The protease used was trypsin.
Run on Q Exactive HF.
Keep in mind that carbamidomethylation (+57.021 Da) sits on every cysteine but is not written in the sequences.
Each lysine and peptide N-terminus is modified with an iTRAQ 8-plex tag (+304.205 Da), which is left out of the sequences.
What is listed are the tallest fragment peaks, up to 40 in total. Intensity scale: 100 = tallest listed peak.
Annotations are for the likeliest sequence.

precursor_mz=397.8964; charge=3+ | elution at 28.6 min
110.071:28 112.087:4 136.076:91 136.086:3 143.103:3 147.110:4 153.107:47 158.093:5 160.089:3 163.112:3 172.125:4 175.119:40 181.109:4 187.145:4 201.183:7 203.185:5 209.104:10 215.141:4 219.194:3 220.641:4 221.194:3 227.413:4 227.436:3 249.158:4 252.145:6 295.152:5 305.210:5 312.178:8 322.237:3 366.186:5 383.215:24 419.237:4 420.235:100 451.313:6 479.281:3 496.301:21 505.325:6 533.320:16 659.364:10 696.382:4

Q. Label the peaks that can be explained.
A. immonium H = 110.071, immonium R-NH3 = 112.087, immonium Y = 136.076, y1-NH3 = 158.093, y1 = 175.119, internal AH-CO = 181.109, internal AH = 209.104, y2-NH3 = 295.152, whole tag = 305.210, y2 = 312.178, y3-NH3 = 366.186, y3 = 383.215, b1 = 420.235, y4-NH3 = 479.281, y4 = 496.301, a2 = 505.325, b2 = 533.320, y5 = 659.364, b3 = 696.382

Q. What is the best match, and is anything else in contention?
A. DIYLAHR
Reliability: near certain

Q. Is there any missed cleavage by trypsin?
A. No, none.